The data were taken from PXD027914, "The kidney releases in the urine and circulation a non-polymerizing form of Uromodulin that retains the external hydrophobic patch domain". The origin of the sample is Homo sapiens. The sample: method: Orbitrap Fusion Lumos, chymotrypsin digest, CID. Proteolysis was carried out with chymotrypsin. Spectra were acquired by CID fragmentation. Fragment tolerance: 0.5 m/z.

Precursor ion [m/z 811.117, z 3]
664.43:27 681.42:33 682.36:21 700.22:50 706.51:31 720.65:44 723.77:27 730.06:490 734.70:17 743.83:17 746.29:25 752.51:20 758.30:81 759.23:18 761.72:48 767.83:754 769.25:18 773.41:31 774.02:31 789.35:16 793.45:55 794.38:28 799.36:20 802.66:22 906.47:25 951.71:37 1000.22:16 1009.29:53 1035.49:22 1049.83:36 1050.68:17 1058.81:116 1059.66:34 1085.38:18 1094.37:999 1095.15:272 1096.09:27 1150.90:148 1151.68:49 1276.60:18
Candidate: LKDVIATDKEDVAFKDLDVAIL 0.90
Molecular formula: C110H183N25O36
Monoisotopic mass: 2430.3258 Da
Backbone bonds with an ion: 6 of 21
Taxon: Homo sapiens
Precursor neutral mass: 2430.329 Da
Order not fixed by the main ion series: L1-V12, A13-K15, D16-L17
Peaks accounted for: 758.30 is y7, 664.43 is b12^2+, 951.71 is b17^2+, 1009.29 is b18^2+, 1058.81 is b19^2+, 1094.37 is b20^2+, 730.06 is b20^3+, 1150.90 is b21^2+ or y21-H2O^2+, 759.23 is y7 isotope